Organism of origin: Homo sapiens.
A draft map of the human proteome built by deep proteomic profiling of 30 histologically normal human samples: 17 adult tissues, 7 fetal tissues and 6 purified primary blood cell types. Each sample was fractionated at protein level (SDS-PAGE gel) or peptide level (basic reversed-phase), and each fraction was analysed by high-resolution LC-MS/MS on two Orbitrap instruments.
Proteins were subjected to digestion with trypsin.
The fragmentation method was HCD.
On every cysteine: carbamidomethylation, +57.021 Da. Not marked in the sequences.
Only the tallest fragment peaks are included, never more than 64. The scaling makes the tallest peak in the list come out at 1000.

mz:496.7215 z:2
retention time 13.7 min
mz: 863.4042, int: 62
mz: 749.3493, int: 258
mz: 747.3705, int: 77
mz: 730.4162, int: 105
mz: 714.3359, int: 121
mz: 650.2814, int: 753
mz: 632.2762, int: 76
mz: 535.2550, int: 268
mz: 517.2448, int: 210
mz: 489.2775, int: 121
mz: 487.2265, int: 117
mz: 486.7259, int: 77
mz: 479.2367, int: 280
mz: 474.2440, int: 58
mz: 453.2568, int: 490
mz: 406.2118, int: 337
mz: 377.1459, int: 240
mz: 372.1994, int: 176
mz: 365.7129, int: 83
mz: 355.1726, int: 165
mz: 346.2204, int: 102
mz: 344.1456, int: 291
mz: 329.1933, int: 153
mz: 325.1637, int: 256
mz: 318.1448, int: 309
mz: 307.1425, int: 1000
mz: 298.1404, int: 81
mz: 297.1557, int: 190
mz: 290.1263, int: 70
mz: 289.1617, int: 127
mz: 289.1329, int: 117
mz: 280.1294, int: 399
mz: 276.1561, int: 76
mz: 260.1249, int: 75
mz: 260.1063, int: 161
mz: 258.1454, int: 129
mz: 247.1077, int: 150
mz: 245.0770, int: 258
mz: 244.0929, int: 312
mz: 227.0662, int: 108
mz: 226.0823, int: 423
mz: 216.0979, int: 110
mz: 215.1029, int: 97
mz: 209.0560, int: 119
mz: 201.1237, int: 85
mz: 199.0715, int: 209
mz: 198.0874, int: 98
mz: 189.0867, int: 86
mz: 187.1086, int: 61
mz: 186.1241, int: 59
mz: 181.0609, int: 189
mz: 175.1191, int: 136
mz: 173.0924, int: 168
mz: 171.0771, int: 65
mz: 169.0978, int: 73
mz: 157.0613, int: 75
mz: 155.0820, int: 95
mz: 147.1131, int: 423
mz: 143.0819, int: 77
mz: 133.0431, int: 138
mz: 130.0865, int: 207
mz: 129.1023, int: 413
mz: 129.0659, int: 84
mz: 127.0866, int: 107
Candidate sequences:
1) ENVDEVCK	99%
Modified residues: only the fixed ones
Theoretical neutral mass: 991.4281 Da
Explained intensity: 45%
Protein match: Transcription regulator protein BACH1 (BACH1, O14867)
Organism: Homo sapiens
Annotation: y2 = 307.1425, y5 = 650.2814, y1 = 147.1131, b2-18 = 226.0823, y1-18 = 129.1023, y3 = 406.2118, b2 = 244.0929, VDE internal = 344.1456, y4 = 535.2550, y6 = 749.3493, y4-18 = 517.2448, y1-17 = 130.0865, imm C(cam) = 133.0431, y2-18 = 289.1329, a2 = 216.0979, b2-17 = 227.0662, y5-18 = 632.2762